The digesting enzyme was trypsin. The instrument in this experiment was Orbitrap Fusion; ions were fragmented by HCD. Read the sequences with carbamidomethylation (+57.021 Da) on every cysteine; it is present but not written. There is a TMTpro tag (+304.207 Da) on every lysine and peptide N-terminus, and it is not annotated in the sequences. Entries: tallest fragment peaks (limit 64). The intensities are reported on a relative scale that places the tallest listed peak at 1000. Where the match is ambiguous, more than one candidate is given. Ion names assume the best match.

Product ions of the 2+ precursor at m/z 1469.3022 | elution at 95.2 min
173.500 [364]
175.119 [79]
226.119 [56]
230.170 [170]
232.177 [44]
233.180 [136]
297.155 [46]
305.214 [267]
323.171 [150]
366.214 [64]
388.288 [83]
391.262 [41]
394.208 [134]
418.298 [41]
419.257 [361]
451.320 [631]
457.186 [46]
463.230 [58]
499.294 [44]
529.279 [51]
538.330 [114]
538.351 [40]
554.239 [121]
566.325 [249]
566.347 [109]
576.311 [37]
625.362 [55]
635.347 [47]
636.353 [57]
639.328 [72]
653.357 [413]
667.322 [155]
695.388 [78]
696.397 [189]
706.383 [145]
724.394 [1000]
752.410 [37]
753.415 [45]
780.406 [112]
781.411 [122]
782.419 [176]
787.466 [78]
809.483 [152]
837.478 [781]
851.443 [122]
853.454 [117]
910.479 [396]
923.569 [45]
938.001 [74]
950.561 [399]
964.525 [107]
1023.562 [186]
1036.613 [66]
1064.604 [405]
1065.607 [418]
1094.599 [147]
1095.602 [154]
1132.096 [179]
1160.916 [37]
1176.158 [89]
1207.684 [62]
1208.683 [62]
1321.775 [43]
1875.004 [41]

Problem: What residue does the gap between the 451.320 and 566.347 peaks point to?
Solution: The residue matching the gap of 115.027 is aspartate (D), residue mass 115.027.

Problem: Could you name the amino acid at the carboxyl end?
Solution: K (lysine).

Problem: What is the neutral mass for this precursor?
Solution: A neutral mass of 2936.590 Da follows from (m/z − 1.00728) × 2.

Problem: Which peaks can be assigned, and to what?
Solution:
mz,ion
451.32,y1
566.35,y2
695.39,y3
782.42,y4
853.45,y5
910.48,y6
1023.56,y7
1094.60,y8
1207.68,y9
419.26,b1
566.33,b2
653.36,b3
724.39,b4
837.48,b5
950.56,b6
1064.60,b7
635.35,b3-H2O
706.38,b4-H2O
391.26,a1
538.33,a2
625.36,a3
696.40,a4
809.48,a5
1036.61,a7
226.12,int(PQ)
297.16,int(PQA)
323.17,int(PPQ)
394.21,int(PPQA)
457.19,int(PQAC)
554.24,int(PPQAC)
667.32,int(PPQACI)
305.21,tag ion
1065.61,b7 13C
1095.60,y8 13C
1208.68,y9 13C

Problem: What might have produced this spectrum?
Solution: NFSAIINPPQACILAIGASEDK
Match confidence: firm
Alternative assignments: none in contention

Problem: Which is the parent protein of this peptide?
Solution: Dihydrolipoyllysine-residue acetyltransferase component of pyruvate dehydrogenase complex, mitochondrial (Dlat, P08461), residues 560 to 581.

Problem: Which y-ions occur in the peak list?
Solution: y1, y2, y3, y4, y5, y6, y7, y8 and y9.

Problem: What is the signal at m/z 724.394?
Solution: The ion b4 gives the peak at m/z 724.394; it corresponds to the first 4 residues (NFSA), charge 1+.